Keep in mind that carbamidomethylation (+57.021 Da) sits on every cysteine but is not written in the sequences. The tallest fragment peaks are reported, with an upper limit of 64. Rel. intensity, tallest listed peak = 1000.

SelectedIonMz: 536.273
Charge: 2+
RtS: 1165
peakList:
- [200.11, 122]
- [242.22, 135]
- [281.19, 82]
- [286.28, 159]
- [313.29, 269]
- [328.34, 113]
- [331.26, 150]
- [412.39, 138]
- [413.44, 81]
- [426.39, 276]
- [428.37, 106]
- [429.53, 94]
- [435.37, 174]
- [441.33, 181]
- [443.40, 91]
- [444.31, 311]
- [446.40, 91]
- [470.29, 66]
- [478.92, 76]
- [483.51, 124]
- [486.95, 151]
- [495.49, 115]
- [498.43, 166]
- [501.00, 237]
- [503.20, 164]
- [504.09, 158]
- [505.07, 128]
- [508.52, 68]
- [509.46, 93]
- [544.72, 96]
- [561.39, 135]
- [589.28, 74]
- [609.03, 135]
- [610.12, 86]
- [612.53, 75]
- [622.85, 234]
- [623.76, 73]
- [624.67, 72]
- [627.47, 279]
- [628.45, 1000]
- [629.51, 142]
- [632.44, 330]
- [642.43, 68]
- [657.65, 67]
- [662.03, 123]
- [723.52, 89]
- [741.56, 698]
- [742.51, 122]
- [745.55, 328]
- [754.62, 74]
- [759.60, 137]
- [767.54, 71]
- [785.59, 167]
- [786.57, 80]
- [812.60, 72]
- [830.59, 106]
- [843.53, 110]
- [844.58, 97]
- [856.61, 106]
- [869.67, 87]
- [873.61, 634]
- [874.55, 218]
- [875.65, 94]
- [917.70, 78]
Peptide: DSQLSEVASK(+8)
P(correct): 99%
Lower-ranked matches: none in contention
Monoisotopic mass: 1070.5335 Da
Share of listed intensity explained: 43%
Cleavages seen: 8 of 9
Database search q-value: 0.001
Taxon: Mus musculus
Neutral mass: 1070.531 Da
Residues the ladder does not order: S5-E6
Fragment assignments:
ion	m/z
y2+	242.22
y3+	313.29
b3+	331.26
y4+	412.39
b4-H2O+ or y8-H2O++	426.39
y8++	435.37
b4+	444.31
y9++	478.92
y6+	628.45
y6+ M+1	629.51
a6+	632.44
b6-H2O+	642.43
y7-H2O+	723.52
y7+	741.56
y7+ M+1	742.51
b7+	759.60
b8-H2O+	812.60
b8+	830.59
y8+	869.67
b9+	917.70

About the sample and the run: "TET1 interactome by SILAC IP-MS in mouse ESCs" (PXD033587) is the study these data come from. Material from Mus musculus was analysed. FLAG immunoprecipitation, SDS elution, SDS-PAGE with 5-7 gel slices per lane, trypsin digestion; nano reverse-phase C18 LC, LTQ-Orbitrap Velos with CID; SILAC light versus heavy (Lys6 or Lys8/Arg10) label swap. Sample conditions: material: embryonic stem cells; silac mix: empty vector IP (light) vs Tet1 FLAG IP (heavy). Digestion was done with trypsin. Instrument and fragmentation method: LTQ Orbitrap Velos, CID. Fragment m/z values are accurate only to about 0.5.